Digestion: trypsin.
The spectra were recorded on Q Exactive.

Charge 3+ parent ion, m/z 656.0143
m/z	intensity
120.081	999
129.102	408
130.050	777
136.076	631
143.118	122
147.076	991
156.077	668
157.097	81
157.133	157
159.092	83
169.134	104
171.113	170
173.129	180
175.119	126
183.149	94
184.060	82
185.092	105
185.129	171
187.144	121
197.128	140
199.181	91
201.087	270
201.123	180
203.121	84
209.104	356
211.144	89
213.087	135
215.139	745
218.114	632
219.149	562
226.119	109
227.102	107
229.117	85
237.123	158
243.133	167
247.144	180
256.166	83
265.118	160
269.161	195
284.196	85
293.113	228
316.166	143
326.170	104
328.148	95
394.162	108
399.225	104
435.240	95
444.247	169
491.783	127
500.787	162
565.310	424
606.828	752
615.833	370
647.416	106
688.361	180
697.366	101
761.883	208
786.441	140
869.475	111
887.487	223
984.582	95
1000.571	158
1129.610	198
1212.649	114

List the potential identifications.
AHGPRAPVTIETYELLAQ
Probability correct: 0.90

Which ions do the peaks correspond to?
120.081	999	none
129.102	408	none
130.050	777	y(1)-NH3
136.076	631	immonium Y
143.118	122	none
147.076	991	y(1)
156.077	668	none
157.097	81	none
157.133	157	int. LA-CO
159.092	83	none
169.134	104	int. PV-CO
171.113	170	none
173.129	180	int. VT-CO
175.119	126	none
183.149	94	none
184.060	82	none
185.092	105	none
185.129	171	int. LA
187.144	121	int. TI-CO
197.128	140	int. PV
199.181	91	none
201.087	270	y(2)-NH3
201.123	180	int. VT
203.121	84	none
209.104	356	b(2)
211.144	89	none
213.087	135	none
215.139	745	int. TI
218.114	632	y(2)
219.149	562	none
226.119	109	none
227.102	107	none
229.117	85	none
237.123	158	int. TY-CO
243.133	167	int. IE
247.144	180	none
256.166	83	none
265.118	160	int. TY
269.161	195	none
284.196	85	none
293.113	228	int. YE
316.166	143	none
326.170	104	none
328.148	95	none
394.162	108	int. ETY
399.225	104	none
435.240	95	b(9)-H2O++
444.247	169	b(9)++
491.783	127	b(10)-H2O++
500.787	162	b(10)++
565.310	424	b(11)++
606.828	752	b(12)-H2O++
615.833	370	b(12)++
647.416	106	none
688.361	180	b(13)-H2O++
697.366	101	b(13)++
761.883	208	b(14)++
786.441	140	b(8)
869.475	111	b(9)-H2O
887.487	223	b(9)
984.582	95	none
1000.571	158	b(10)
1129.610	198	b(11)
1212.649	114	b(12)-H2O

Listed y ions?
y1 and y2.

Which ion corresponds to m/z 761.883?
m/z 761.883 is due to b(14)++, that is, the first 14 residues (AHGPRAPVTIETYE), charge 2+.